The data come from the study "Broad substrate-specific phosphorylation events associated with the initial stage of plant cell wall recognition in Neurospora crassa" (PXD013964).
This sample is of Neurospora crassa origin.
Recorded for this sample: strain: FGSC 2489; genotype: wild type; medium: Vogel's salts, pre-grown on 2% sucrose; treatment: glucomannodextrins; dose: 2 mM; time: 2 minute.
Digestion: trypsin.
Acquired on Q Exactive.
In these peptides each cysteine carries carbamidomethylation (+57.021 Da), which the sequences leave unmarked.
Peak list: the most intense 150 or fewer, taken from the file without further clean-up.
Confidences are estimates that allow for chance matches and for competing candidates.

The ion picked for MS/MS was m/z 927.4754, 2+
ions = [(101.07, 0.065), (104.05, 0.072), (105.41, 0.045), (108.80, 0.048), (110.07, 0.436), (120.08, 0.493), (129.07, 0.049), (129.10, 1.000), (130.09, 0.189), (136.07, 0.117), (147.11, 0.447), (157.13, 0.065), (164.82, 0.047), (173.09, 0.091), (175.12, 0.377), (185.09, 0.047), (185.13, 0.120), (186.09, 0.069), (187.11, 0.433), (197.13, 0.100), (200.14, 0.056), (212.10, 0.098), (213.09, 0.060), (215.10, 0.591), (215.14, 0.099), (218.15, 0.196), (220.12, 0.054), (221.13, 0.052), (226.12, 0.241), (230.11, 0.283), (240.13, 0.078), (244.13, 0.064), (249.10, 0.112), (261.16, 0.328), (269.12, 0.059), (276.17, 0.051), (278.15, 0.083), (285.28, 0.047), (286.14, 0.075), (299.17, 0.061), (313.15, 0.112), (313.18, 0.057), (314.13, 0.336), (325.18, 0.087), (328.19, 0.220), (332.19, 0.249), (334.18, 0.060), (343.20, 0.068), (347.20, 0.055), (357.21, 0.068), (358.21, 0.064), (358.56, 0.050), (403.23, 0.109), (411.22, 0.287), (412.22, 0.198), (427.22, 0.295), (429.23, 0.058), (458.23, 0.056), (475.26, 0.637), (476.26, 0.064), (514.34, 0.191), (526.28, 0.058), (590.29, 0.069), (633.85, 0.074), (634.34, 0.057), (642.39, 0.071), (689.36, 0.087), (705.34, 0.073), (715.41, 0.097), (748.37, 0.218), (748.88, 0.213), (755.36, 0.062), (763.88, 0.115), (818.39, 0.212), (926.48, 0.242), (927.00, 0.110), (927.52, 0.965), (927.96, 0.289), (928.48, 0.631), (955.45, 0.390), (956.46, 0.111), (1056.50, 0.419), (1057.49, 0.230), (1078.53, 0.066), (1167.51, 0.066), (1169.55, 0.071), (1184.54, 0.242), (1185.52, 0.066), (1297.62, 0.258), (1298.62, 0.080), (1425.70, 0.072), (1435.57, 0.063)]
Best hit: DVLTQLQTHEVDQATR
P(correct): 0.99
Calculated monoisotopic mass: 1852.9279 Da
Precursor mass error: +4.5 ppm
Share of listed intensity explained: 31%
From protein: MHD domain-containing protein (NCU04427, Q7RZ47)
Protein positions: 199-214
Stretches of unproven order: D1-V2, Q5-Q7
Ions assigned: 175.12 is y1+ +R, 276.17 is y2+ +T, 347.20 is y3+ +A, 475.26 is y4+ +Q, 590.29 is y5+ +D, 689.36 is y6+ +V, 818.39 is y7+ +E, 955.45 is y8+ +H, 1056.50 is y9+ +T, 1425.70 is y12+ +QLQ, 763.88 is y13++ +T, 215.10 is b2+ +DV, 328.19 is b3+ +L, 429.23 is b4+ +T, 458.23 is y4-NH3+, 755.36 is y13-NH3++, 411.22 is b4-H2O+, 187.11 is a2+, 325.18 is internal LTQ-H2O, 343.20 is internal LTQ, 101.07 is imm. Q, 110.07 is imm. H, 956.46 is y8+ isotope